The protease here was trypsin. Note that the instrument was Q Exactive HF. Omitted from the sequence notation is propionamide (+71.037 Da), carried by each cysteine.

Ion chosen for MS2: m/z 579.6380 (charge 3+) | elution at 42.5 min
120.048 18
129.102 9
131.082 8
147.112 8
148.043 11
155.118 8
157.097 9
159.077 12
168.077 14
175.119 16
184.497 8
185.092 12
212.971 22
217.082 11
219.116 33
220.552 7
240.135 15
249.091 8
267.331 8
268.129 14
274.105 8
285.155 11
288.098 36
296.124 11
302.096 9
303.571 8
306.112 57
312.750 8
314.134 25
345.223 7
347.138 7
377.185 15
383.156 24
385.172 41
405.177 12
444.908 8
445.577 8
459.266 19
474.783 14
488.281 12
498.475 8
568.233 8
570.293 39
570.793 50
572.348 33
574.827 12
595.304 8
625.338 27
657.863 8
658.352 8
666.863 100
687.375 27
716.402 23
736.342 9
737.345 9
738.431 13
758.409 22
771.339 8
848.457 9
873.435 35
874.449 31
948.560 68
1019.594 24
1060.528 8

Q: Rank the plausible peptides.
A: GTM(ox)VPSEAPLLHNQVK
Estimated confidence: 99%

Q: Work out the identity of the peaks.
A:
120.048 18 n/a
129.102 9 y1-H2O
131.082 8 a2
147.112 8 y1
148.043 11 n/a
155.118 8 n/a
157.097 9 n/a
159.077 12 b2
168.077 14 n/a
175.119 16 n/a
184.497 8 n/a
185.092 12 n/a
212.971 22 n/a
217.082 11 n/a
219.116 33 n/a
220.552 7 n/a
240.135 15 n/a
249.091 8 n/a
267.331 8 n/a
268.129 14 n/a
274.105 8 n/a
285.155 11 n/a
288.098 36 b3-H2O
296.124 11 internal-PSE-H2O
302.096 9 n/a
303.571 8 n/a
306.112 57 b3
312.750 8 n/a
314.134 25 internal-PSE
345.223 7 n/a
347.138 7 n/a
377.185 15 a4
383.156 24 n/a
385.172 41 internal-PSEA
405.177 12 b4
444.908 8 n/a
445.577 8 n/a
459.266 19 n/a
474.783 14 y8++
488.281 12 y4
498.475 8 n/a
568.233 8 n/a
570.293 39 n/a
570.793 50 n/a
572.348 33 n/a
574.827 12 y10++
595.304 8 internal-PSEAPL
625.338 27 y5
657.863 8 y12-H2O++
658.352 8 y12-NH3++
666.863 100 y12++
687.375 27 n/a
716.402 23 y13++
736.342 9 n/a
737.345 9 n/a
738.431 13 y6
758.409 22 n/a
771.339 8 b8-H2O
848.457 9 n/a
873.435 35 n/a
874.449 31 n/a
948.560 68 y8
1019.594 24 y9
1060.528 8 n/a
Likely also present: QGVDADINGLR, 2+, precursor 579.30. Ions: y1 175.119, b3 285.155, y3 345.223, y4 459.266, y5 572.348, y6 687.375, y7 758.409, y8 873.435